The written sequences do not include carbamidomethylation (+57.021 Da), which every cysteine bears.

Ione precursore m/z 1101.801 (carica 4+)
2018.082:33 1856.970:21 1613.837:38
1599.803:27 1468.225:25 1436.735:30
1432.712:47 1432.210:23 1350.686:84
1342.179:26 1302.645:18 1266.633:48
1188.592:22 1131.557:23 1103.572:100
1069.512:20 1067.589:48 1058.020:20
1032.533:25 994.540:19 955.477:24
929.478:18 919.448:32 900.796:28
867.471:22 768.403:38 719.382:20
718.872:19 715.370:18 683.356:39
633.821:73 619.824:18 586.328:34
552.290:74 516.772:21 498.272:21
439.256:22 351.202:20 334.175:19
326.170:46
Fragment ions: none made
Putative IDs: no confident match
Precursor neutral mass: 4403.175 Da

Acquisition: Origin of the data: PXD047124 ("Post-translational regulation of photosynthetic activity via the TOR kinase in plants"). Organism of origin: Nicotiana benthamiana. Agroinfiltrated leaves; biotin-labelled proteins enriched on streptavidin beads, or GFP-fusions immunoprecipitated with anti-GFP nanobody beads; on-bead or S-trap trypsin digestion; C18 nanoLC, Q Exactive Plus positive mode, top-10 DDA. Sample conditions: material: leaf; treatment: AZD-8055 (TOR inhibitor); dose: 10 µM. Cleaved with trypsin. How were the ions fragmented? By HCD.